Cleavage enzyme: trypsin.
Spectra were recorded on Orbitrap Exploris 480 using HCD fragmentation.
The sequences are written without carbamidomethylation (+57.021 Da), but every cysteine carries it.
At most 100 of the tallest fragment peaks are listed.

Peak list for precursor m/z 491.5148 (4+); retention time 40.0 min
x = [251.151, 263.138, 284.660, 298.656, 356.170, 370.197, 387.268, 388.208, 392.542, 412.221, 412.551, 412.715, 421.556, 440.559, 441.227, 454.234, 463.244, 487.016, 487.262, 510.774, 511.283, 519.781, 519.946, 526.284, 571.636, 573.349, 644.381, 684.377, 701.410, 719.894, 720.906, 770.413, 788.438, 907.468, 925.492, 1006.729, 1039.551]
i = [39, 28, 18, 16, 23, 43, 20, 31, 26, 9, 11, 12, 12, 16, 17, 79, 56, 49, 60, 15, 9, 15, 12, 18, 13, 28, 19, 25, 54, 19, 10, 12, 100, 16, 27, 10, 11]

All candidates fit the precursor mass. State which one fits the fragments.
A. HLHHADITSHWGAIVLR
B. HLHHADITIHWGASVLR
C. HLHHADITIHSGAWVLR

Chosen: C (HLHHADITIHSGAWVLR). How many b and y ions match? 12 for A, 15 for B and 20 for C.

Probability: 0.99
Annotation: 387.268 = y3+, 573.349 = y4+, 644.381 = y5+, 701.410 = y6+, 788.438 = y7+, 925.492 = y8+, 684.377 = y12++, 719.894 = y13++, 571.636 = y15+++, 251.151 = b2+, 388.208 = b3+, 263.138 = b4++, 298.656 = b5++, 356.170 = b6++, 412.715 = b7++, 463.244 = b8++, 519.781 = b9++, 392.542 = b10+++, 421.556 = b11+++, 440.559 = b12+++, 511.283 = y9-NH3++, 370.197 = b3-H2O+, 907.468 = b8-H2O+, 454.234 = b8-H2O++, 510.774 = b9-H2O++, 487.016 = precursor-H2O++++, 487.262 = precursor-NH3++++